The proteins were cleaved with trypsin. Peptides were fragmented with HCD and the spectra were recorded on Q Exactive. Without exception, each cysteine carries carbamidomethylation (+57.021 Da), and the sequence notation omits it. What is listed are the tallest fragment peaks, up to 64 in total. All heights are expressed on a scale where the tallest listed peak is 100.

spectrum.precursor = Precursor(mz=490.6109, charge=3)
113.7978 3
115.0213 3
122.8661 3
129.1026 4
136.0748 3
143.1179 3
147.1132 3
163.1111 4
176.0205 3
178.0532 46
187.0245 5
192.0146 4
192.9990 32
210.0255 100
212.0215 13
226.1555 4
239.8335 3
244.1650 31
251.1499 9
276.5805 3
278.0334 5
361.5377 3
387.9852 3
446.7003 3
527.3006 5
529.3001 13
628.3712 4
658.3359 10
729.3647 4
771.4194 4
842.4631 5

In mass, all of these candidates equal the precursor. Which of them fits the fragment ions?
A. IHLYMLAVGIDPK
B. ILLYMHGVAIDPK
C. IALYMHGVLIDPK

Answer: A
The matched b and y ions number 9 for A, 3 for B and 3 for C.

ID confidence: secure
Ion assignments:
y(1)-H2O+ 129.1026
Y immonium 136.0748
y(1)+ 147.1132
y(2)-H2O+ 226.1555
y(2)+ 244.1650
b(2)+ 251.1499
b(4)+ 527.3006
y(5)+ 529.3001
y(6)+ 628.3712
b(5)+ 658.3359
b(6)+ 771.4194
b(7)+ 842.4631